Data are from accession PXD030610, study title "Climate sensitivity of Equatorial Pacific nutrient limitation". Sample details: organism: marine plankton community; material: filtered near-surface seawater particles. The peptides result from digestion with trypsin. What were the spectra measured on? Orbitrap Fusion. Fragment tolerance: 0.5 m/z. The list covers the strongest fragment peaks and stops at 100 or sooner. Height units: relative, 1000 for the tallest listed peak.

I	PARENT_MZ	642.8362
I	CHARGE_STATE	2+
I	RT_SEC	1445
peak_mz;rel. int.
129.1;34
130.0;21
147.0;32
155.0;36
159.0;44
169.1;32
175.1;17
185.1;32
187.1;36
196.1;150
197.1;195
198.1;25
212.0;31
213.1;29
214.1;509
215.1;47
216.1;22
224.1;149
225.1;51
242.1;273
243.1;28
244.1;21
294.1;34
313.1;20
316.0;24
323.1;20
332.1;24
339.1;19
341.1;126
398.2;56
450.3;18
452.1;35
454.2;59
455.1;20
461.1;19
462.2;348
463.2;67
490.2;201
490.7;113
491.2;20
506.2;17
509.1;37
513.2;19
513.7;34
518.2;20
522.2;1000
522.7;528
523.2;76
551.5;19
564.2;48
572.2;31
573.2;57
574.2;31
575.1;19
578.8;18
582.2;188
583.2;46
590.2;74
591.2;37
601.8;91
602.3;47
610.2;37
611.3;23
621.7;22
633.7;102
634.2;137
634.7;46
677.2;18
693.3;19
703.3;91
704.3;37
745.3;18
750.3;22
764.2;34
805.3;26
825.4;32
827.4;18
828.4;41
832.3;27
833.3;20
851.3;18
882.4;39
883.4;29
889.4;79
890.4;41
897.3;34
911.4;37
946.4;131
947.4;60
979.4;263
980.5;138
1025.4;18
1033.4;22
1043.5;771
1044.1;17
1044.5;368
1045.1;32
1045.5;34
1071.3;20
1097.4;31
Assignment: QLPGGEIQPAM[Oxidation]K
Probability: 99%
Modifications: oxidation on M11; Chemical formula: C55H93N15O18S; Monoisotopic mass: 1283.6544 Da; Mass error: +2.7 ppm; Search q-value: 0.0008; Order not shown by the fragments: Q1-L2, P9-A10
Peak labels: 147.0 -> y1+, 294.1 -> y2+, 462.2 -> y4+, 590.2 -> y5+, 703.3 -> y6+, 832.3 -> y7+, 889.4 -> y8+, 946.4 -> y9+, 1043.5 -> y10+, 522.2 -> y10++, 242.1 -> b2+, 582.2 -> b6+, 129.1 -> y1-H2O+, 572.2 -> y5-H2O+, 573.2 -> y5-NH3+, 224.1 -> b2-H2O+, 564.2 -> b6-H2O+, 805.3 -> b8-H2O+, 214.1 -> a2+, 633.7 -> precursor-H2O++, 463.2 -> y4+ isotope, 583.2 -> b6+ isotope, 591.2 -> y5+ isotope, 704.3 -> y6+ isotope, 890.4 -> y8+ isotope, 947.4 -> y9+ isotope